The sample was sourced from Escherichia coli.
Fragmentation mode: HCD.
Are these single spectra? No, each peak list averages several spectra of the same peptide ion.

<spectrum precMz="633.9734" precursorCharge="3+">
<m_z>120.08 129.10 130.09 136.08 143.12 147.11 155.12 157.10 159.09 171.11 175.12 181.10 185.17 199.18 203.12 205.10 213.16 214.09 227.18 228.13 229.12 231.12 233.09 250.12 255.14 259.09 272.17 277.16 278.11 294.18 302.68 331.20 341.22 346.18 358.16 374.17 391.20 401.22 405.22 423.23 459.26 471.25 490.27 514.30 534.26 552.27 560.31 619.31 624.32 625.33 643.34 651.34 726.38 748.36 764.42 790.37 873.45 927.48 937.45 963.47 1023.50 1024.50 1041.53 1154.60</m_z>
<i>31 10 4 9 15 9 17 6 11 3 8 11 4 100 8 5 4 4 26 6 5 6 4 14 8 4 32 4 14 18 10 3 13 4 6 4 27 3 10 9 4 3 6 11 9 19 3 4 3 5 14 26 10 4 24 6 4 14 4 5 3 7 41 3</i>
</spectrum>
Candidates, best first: {"GIWN[Deamidated]HGSPLFM[Oxidation]EIEPR": 0.99}
PTMs: deamidation on N4 and oxidation on M11
Peaks accounted for:
imm. F 120.08
a2 143.12
imm. W 159.09
b2 171.11
y1 175.12
y2-NH3 255.14
y2 272.17
y3 401.22
y4 514.30
int IWN[Deamidated]H 552.27
y5-H2O 625.33
y5 643.34
y6-CH4SO 726.38
y6 790.37
y7-CH4SO 873.45
y7 937.45
b9 963.47